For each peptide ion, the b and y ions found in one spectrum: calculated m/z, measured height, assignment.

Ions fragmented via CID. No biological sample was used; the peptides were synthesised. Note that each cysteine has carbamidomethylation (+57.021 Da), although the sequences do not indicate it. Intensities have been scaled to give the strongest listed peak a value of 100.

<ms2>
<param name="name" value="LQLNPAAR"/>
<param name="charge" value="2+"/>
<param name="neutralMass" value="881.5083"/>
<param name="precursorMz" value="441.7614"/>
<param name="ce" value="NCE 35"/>
<peaks>
<p mz="175.1190" ab="1" label="y1"/>
<p mz="242.1499" ab="52" label="b2"/>
<p mz="246.1561" ab="2" label="y2"/>
<p mz="321.1901" ab="2" label="y6++"/>
<p mz="355.2340" ab="14" label="b3"/>
<p mz="385.2194" ab="7" label="y7++"/>
<p mz="414.2459" ab="23" label="y4"/>
<p mz="469.2769" ab="10" label="b4"/>
<p mz="528.2889" ab="26" label="y5"/>
<p mz="637.3668" ab="2" label="b6"/>
<p mz="641.3729" ab="100" label="y6"/>
</peaks>
</ms2>

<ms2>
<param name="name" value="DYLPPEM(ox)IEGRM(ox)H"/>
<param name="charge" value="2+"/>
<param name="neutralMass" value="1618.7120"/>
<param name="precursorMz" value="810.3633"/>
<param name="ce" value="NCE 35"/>
<peaks>
<p mz="279.0975" ab="2" label="b2"/>
<p mz="516.2347" ab="3" label="y4"/>
<p mz="614.7761" ab="100" label="y10++"/>
<p mz="645.2773" ab="2" label="y5"/>
<p mz="671.3181" ab="6" label="y11++"/>
<p mz="732.8285" ab="2" label="b12++"/>
<p mz="752.8498" ab="7" label="y12++"/>
<p mz="758.3614" ab="2" label="y6"/>
<p mz="905.3968" ab="1" label="y7"/>
<p mz="1104.4918" ab="1" label="b9"/>
<p mz="1131.4922" ab="4" label="y9"/>
<p mz="1228.5449" ab="11" label="y10"/>
<p mz="1464.6498" ab="1" label="b12"/>
</peaks>
</ms2>

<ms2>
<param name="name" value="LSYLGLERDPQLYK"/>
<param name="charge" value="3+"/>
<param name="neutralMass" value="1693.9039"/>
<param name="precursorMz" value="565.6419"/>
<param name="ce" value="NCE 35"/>
<peaks>
<p mz="201.1234" ab="8" label="b2"/>
<p mz="364.1867" ab="6" label="b3"/>
<p mz="460.2534" ab="1" label="y7++"/>
<p mz="477.2708" ab="6" label="b4"/>
<p mz="524.2771" ab="3" label="b9++"/>
<p mz="524.7747" ab="6" label="y8++"/>
<p mz="581.3168" ab="3" label="y9++"/>
<p mz="609.8275" ab="42" label="y10++"/>
<p mz="648.3715" ab="11" label="y5"/>
<p mz="666.3695" ab="20" label="y11++"/>
<p mz="747.9012" ab="100" label="y12++"/>
<p mz="791.4172" ab="68" label="y13++"/>
</peaks>
</ms2>

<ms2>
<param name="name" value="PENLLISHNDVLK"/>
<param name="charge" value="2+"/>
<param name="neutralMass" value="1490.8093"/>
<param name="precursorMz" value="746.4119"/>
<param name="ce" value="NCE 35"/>
<peaks>
<p mz="227.1026" ab="3" label="b2"/>
<p mz="260.1969" ab="5" label="y2"/>
<p mz="341.1456" ab="24" label="b3"/>
<p mz="359.2653" ab="7" label="y3"/>
<p mz="452.7480" ab="1" label="b8++"/>
<p mz="454.2296" ab="21" label="b4"/>
<p mz="463.2587" ab="1" label="y8++"/>
<p mz="474.2922" ab="4" label="y4"/>
<p mz="509.7694" ab="1" label="b9++"/>
<p mz="519.8007" ab="2" label="y9++"/>
<p mz="567.3137" ab="43" label="b5"/>
<p mz="576.3428" ab="2" label="y10++"/>
<p mz="588.3351" ab="14" label="y5"/>
<p mz="616.8171" ab="6" label="b11++"/>
<p mz="633.3643" ab="27" label="y11++"/>
<p mz="673.3591" ab="7" label="b12++"/>
<p mz="680.3978" ab="25" label="b6"/>
<p mz="697.8856" ab="12" label="y12++"/>
<p mz="725.3940" ab="22" label="y6"/>
<p mz="767.4298" ab="5" label="b7"/>
<p mz="812.4261" ab="100" label="y7"/>
<p mz="904.4887" ab="8" label="b8"/>
<p mz="925.5101" ab="83" label="y8"/>
<p mz="1018.5316" ab="5" label="b9"/>
<p mz="1038.5942" ab="40" label="y9"/>
<p mz="1133.5586" ab="19" label="b10"/>
<p mz="1151.6783" ab="8" label="y10"/>
<p mz="1232.6270" ab="23" label="b11"/>
<p mz="1265.7212" ab="8" label="y11"/>
<p mz="1345.7111" ab="24" label="b12"/>
<p mz="1394.7638" ab="1" label="y12"/>
</peaks>
</ms2>

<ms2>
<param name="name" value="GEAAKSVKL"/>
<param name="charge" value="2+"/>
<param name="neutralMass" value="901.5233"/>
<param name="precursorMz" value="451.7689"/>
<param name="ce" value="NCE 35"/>
<peaks>
<p mz="132.1019" ab="3" label="y1"/>
<p mz="187.0713" ab="18" label="b2"/>
<p mz="258.1085" ab="9" label="b3"/>
<p mz="260.1969" ab="9" label="y2"/>
<p mz="272.6399" ab="3" label="b6++"/>
<p mz="287.6998" ab="6" label="y5++"/>
<p mz="322.1741" ab="1" label="b7++"/>
<p mz="323.2183" ab="7" label="y6++"/>
<p mz="329.1456" ab="9" label="b4"/>
<p mz="359.2653" ab="40" label="y3"/>
<p mz="386.2216" ab="21" label="b8++"/>
<p mz="423.2582" ab="100" label="y8++"/>
<p mz="446.2973" ab="10" label="y4"/>
<p mz="457.2405" ab="3" label="b5"/>
<p mz="544.2725" ab="1" label="b6"/>
<p mz="574.3923" ab="12" label="y5"/>
<p mz="643.3409" ab="22" label="b7"/>
<p mz="645.4294" ab="12" label="y6"/>
<p mz="716.4665" ab="15" label="y7"/>
<p mz="771.4359" ab="7" label="b8"/>
</peaks>
</ms2>